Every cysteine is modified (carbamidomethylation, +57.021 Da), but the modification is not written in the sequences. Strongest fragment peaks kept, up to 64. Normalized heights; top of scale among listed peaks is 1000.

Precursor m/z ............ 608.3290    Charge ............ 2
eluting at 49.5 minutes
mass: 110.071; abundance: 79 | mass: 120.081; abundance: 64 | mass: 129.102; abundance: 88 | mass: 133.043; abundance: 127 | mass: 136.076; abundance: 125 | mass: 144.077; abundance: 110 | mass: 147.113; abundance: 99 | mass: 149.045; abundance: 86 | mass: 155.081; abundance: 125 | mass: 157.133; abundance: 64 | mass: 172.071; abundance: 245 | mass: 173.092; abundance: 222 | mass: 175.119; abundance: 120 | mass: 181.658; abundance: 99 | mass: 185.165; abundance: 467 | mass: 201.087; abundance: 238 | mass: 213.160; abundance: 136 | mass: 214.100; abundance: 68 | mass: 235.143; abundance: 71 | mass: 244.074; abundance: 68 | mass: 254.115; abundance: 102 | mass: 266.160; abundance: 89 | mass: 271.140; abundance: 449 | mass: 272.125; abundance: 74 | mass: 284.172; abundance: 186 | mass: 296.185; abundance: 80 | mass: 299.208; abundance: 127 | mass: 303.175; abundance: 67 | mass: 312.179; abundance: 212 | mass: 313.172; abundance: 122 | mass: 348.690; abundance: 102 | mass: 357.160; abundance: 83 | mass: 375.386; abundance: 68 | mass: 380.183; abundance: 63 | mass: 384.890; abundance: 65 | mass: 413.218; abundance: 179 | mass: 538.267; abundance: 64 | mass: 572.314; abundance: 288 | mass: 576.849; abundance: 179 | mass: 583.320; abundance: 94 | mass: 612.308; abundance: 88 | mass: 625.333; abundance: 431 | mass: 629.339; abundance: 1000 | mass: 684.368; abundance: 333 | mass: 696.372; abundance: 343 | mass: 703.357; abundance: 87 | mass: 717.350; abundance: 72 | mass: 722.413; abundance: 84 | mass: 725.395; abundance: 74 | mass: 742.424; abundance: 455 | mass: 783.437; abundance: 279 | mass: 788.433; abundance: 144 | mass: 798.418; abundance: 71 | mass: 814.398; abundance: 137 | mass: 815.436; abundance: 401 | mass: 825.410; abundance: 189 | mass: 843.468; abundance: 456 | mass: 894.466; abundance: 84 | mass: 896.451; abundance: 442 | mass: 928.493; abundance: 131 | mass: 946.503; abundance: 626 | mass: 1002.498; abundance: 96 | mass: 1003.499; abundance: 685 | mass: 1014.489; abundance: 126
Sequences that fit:
- IVCTLGPATQR (almost certain)
PTMs: only the fixed ones
Chemical formula: C51H90N16O16S
Monoisotopic mass: 1214.6441 Da
Precursor mass error: -0.6 ppm
Explained intensity: 32%
Bonds covered: 7 of 10
Peak labels:
mz,ion
133.043,C(cam) immonium
175.119,y1
185.165,a2
213.160,b2
303.175,y2
572.314,y5
612.308,y6-NH3
629.339,y6
725.395,y7-NH3
742.424,y7
843.468,y8
1003.499,y9

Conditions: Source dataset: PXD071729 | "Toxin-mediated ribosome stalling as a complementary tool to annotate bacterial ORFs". Derived from Mycobacterium tuberculosis H37Rv. Proteins were digested with trypsin. Analysis was carried out on Orbitrap Eclipse.